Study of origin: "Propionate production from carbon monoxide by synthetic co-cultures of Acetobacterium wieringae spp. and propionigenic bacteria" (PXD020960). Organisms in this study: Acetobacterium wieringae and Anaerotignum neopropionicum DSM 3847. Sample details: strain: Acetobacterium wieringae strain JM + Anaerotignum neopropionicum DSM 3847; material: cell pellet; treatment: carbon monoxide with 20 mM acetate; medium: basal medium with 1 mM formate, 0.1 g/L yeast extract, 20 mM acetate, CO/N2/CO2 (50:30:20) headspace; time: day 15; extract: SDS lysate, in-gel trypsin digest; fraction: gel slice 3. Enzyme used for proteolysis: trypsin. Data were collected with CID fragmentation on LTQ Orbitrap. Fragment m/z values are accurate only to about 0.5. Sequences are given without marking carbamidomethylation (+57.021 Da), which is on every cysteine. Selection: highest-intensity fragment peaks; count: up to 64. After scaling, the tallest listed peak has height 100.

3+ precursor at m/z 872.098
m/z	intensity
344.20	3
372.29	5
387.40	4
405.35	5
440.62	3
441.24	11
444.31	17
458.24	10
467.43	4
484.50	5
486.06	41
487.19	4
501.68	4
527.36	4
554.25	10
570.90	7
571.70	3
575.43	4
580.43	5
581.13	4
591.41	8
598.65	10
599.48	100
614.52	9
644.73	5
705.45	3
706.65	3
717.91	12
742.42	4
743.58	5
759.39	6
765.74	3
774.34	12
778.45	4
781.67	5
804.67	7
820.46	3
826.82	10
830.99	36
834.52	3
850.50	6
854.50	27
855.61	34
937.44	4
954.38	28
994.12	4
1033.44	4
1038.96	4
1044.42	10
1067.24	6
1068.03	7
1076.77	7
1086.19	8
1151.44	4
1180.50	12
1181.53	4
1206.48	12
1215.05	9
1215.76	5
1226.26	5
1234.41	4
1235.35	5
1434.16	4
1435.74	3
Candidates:
1. ANPDESLQVLLDNQNEENFPLSK (very strong)
Modifications: none
Intensity explained: 38%
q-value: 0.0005
Source protein: Putative thiamine biosynthesis protein (CLNEO_01630, A0A136WHW1)
Residues: 265-287
Organism: Anaerotignum neopropionicum
Precursor neutral mass: 2613.272 Da
Assigned peaks:
344.20	3	?
372.29	5	?
387.40	4	?
405.35	5	?
440.62	3	?
441.24	11	?
444.31	17	y4
458.24	10	?
467.43	4	?
484.50	5	?
486.06	41	?
487.19	4	?
501.68	4	?
527.36	4	b5
554.25	10	?
570.90	7	?
571.70	3	?
575.43	4	?
580.43	5	?
581.13	4	?
591.41	8	y5
598.65	10	?
599.48	100	?
614.52	9	b6
644.73	5	?
705.45	3	?
706.65	3	?
717.91	12	y12++
742.42	4	?
743.58	5	?
759.39	6	?
765.74	3	?
774.34	12	y13++
778.45	4	?
781.67	5	?
804.67	7	?
820.46	3	?
826.82	10	b15++
830.99	36	y14++
834.52	3	y7
850.50	6	?
854.50	27	?
855.61	34	b8
937.44	4	b9-NH3
954.38	28	b9
994.12	4	?
1033.44	4	?
1038.96	4	?
1044.42	10	y18++
1067.24	6	?
1068.03	7	?
1076.77	7	?
1086.19	8	b19++
1151.44	4	?
1180.50	12	b11
1181.53	4	b11 isotope
1206.48	12	y21-H2O++ or y21-NH3++
1215.05	9	y21++
1215.76	5	?
1226.26	5	?
1234.41	4	?
1235.35	5	?
1434.16	4	?
1435.74	3	?